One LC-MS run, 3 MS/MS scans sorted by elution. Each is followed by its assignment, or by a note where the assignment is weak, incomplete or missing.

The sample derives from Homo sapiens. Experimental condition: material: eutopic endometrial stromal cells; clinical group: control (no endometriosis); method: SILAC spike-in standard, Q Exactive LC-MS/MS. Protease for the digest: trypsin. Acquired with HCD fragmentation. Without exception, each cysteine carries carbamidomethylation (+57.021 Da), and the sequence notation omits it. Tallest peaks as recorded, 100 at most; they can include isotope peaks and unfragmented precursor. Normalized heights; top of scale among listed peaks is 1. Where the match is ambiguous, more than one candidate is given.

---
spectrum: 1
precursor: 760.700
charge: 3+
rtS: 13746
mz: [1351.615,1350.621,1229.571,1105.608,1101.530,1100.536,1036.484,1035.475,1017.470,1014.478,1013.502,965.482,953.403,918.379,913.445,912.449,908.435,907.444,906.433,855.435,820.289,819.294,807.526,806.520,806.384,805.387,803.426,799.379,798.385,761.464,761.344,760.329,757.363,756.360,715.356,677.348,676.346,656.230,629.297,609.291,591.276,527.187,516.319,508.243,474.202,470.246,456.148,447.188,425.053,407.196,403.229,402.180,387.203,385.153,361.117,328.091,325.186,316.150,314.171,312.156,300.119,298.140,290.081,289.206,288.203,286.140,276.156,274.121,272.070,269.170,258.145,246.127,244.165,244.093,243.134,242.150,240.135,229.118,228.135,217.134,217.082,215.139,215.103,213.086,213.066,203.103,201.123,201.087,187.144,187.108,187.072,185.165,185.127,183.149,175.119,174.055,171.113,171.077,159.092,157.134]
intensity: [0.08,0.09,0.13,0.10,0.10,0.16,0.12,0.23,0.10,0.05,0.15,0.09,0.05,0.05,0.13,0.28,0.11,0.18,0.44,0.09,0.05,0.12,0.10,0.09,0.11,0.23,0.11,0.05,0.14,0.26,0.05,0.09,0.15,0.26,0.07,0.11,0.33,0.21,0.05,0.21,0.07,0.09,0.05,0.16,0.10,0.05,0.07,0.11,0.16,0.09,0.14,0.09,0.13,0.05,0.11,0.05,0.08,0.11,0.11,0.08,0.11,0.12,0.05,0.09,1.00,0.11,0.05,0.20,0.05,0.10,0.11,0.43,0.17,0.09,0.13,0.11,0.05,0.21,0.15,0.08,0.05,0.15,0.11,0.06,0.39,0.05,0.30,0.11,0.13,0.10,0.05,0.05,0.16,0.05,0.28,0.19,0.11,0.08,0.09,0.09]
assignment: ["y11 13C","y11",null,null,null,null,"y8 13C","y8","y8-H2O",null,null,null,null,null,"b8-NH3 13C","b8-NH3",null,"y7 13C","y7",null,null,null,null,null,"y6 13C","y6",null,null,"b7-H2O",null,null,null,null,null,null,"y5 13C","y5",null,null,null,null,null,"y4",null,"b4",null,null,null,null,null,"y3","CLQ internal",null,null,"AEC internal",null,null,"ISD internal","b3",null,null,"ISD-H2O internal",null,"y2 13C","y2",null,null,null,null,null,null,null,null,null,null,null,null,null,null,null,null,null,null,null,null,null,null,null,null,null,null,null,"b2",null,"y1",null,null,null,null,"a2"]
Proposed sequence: IAECLQTISDLETECLDLR with an M+1 precursor (prob. 90%)

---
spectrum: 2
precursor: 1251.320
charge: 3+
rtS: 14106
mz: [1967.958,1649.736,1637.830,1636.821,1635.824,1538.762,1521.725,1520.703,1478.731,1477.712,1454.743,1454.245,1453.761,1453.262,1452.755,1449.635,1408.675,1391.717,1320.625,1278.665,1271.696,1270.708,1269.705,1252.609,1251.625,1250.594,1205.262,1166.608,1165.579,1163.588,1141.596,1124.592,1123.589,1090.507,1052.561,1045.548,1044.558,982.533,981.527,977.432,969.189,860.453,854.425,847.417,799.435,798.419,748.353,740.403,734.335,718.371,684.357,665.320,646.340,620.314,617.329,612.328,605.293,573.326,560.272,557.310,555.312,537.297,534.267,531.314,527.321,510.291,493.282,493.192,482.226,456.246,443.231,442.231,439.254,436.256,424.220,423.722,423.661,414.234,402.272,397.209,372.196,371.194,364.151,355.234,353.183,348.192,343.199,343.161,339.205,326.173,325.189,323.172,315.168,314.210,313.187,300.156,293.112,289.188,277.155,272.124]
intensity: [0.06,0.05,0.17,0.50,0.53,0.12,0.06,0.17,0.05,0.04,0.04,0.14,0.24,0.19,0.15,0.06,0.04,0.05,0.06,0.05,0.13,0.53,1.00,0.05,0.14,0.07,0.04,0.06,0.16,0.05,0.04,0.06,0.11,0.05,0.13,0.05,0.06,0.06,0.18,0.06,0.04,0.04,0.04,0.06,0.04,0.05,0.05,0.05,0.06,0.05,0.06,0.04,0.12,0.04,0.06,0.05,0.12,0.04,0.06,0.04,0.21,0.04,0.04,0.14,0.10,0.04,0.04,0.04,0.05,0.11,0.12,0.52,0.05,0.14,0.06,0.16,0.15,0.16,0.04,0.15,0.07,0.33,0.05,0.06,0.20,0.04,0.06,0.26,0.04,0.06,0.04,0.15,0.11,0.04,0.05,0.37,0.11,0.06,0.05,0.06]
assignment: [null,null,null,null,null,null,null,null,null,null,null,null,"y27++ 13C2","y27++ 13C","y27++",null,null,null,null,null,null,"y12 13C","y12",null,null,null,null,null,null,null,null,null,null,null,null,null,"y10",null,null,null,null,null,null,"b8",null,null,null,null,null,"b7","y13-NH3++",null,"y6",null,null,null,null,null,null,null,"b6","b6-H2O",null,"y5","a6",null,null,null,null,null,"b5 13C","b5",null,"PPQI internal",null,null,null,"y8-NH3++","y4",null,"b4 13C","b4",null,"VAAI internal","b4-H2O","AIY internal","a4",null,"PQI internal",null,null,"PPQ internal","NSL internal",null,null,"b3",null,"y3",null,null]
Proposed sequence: AEVAAIYEPPQIGTQNSLELLEDPKAEVVDEIAAK with an M+1 precursor (prob. 90%)

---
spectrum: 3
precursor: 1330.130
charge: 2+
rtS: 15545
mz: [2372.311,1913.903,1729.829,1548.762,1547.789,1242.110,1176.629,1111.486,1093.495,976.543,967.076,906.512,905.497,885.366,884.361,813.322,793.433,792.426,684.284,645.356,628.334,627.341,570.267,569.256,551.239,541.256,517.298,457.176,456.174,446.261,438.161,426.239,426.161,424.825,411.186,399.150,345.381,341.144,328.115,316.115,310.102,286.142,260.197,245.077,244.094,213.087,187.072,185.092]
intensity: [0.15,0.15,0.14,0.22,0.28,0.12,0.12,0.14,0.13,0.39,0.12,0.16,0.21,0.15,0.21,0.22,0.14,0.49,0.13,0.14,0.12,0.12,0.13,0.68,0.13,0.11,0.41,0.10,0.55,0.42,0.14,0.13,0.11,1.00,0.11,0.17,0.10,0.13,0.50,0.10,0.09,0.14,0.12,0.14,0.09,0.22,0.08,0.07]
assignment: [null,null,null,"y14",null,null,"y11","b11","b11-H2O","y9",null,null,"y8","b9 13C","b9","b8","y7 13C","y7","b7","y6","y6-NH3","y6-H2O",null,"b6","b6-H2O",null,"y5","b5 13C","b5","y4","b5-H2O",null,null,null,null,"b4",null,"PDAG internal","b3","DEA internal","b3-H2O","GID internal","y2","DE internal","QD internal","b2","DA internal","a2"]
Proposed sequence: DPDAGIDEAQVEQDAQ[Deamidated]ALFQAGELK (prob. 70%); else DPDAGIDEAQVEQDAQALFQAGELK with an M+1 precursor (prob. 25%)
The 1 Da shift has two readings: isotope or deamidation.